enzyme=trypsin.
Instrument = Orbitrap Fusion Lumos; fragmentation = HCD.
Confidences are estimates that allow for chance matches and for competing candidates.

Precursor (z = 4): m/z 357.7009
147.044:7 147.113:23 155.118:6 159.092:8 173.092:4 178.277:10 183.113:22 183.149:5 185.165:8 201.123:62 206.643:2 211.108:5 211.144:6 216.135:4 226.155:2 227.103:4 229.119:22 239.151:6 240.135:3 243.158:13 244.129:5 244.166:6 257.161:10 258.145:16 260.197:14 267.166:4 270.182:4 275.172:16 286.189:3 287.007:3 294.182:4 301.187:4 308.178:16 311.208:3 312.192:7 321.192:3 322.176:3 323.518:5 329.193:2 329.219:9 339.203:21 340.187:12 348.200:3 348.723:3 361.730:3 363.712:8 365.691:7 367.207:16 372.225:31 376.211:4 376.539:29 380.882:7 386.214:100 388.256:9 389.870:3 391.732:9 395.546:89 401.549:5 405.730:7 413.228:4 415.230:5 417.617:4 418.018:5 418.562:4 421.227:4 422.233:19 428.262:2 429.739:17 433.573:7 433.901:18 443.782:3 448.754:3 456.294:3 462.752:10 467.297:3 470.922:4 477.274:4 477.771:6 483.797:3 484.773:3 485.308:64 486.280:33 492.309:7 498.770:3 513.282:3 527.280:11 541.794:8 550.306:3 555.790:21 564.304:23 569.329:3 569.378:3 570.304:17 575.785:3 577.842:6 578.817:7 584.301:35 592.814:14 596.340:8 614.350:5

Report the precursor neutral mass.
The expression (m/z − 1.00728) × 4 evaluates to 1426.774 Da.

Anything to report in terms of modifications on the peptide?
No, none to report.

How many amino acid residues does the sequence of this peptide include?
Number of residues: 12.

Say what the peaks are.
- 147.113: y1
- 244.166: y2
- 301.187: y3
- 415.230: y5
- 206.643: b3^2+
- 348.723: b5^2+
- 564.304: b9^2+
- 376.539: b9^3+
- 592.814: b10^2+
- 395.546: b10^3+
- 226.155: y2-18
- 239.151: b2-17
- 405.730: b6-17^2+
- 498.770: b7-17^2+
- 527.280: b8-17^2+
- 555.790: b9-17^2+
- 584.301: b10-17^2+
- 159.092: immonium W

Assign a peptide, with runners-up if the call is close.
VRRQRMWGGGPK
Conf.: 90%
Alternatives: nothing close